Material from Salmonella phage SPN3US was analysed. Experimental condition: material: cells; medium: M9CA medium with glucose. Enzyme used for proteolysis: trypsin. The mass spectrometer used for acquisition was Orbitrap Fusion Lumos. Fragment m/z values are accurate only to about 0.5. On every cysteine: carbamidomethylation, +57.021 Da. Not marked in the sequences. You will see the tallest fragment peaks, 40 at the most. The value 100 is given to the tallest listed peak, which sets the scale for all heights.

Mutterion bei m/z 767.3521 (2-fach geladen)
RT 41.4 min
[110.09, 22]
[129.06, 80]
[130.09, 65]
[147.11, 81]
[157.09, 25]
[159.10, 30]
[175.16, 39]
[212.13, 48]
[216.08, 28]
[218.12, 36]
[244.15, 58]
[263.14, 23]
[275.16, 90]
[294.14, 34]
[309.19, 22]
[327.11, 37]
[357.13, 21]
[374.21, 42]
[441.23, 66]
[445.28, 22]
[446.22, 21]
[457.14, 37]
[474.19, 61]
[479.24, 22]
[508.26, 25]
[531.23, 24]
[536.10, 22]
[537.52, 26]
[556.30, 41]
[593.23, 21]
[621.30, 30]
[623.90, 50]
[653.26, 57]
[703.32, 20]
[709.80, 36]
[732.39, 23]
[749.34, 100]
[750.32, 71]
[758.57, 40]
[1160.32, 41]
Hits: {"DGN(+0.98)GDRAESWAVGAK": "90%"}
Calculated monoisotopic mass: 1532.6855 Da | Explained intensity: 37% | Cleavages seen: 7 of 14 | Observed mass: 1532.690 Da
Annotation: 129.06 y1-H2O | 147.11 y1 | 159.10 immonium W | 218.12 y2 | 275.16 y3 | 327.11 b4-H2O | 357.13 y4-NH3 | 374.21 y4 | 445.28 y5 | 623.90 y12++ | 709.80 y14++ | 758.57 precursor-H2O++ | 1160.32 b11